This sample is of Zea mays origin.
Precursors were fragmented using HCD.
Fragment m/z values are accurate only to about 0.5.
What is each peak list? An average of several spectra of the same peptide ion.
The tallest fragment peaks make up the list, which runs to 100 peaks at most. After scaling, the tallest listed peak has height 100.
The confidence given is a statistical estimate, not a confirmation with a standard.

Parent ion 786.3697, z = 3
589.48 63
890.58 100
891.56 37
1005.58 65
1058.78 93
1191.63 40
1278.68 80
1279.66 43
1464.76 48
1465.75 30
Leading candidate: AGIGAWAEHWSWDGEDTLVTR - highly likely
Mods: none | Formula: C106H149N29O33 | Share of listed intensity explained: 100% | Backbone bonds with an ion: 7 of 20 | Residues whose order the peaks leave open: A1-I3, G4-H9, G14-D16, T17-R21
Peak identities: y5 at 589.48, y8 at 890.58, y8+i at 891.56, y9 at 1005.58, y18(2+) at 1058.78, y10 at 1191.63, y11 at 1278.68, y11+i at 1279.66, y12 at 1464.76, y12+i at 1465.75